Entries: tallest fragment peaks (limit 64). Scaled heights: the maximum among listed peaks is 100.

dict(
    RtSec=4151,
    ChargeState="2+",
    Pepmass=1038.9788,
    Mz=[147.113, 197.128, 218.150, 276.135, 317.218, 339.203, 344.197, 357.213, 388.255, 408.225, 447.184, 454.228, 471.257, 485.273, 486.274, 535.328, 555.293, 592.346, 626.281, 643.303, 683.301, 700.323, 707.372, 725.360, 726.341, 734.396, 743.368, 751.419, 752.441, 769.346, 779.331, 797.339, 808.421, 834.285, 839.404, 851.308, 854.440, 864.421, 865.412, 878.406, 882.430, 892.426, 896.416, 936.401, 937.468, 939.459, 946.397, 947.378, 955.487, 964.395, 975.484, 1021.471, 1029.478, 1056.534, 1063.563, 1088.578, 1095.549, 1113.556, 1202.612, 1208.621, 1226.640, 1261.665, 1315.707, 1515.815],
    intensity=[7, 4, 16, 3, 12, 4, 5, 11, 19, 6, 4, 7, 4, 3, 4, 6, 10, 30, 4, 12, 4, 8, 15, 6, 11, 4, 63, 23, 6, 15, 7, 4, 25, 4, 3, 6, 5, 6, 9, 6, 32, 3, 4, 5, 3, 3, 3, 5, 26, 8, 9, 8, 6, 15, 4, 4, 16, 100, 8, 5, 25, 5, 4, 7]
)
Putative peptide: KLDNGDGC[+47.9847]LGTFTDGFAVAK (probable)
PTMs: trioxidation on C8
Chemical formula: C88H137N23O33S
Monoisotopic mass: 2075.9470 Da
Matched intensity: 56%
Backbone bonds with an ion: 16 of 19
Protein match: Outer membrane protein (PBR_0331, D8DXY2)
Location: 377-396
Neutral mass: 2075.943 Da
Order not shown by the fragments: K1-D3, G5-D6
What each peak is:
y11	1113.556
y6	592.346
y9	955.487
y12	1226.640
y8	808.421
y4	388.255
y2	218.150
y11-H2O	1095.549
y7	707.372
y10	1056.534
b6	643.303
y3	317.218
b3	357.213
b7	700.323
b9	964.395
y1	147.113
b4-NH3	454.228
y5	535.328
y12-H2O	1208.621
b9-NH3	947.378
b3-H2O	339.203
b4	471.257
b8-NH3	834.285
b7-NH3	683.301
b6-NH3	626.281
y9-H2O	937.468
b9-H2O	946.397
internal GFA	276.135

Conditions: Origin (species): Segatella baroniae B14. Recorded for this sample: strain: B14; material: cells; medium: M2-B. The peptides come from proteins digested with trypsin. Which instrument and fragmentation? Q Exactive HF and HCD.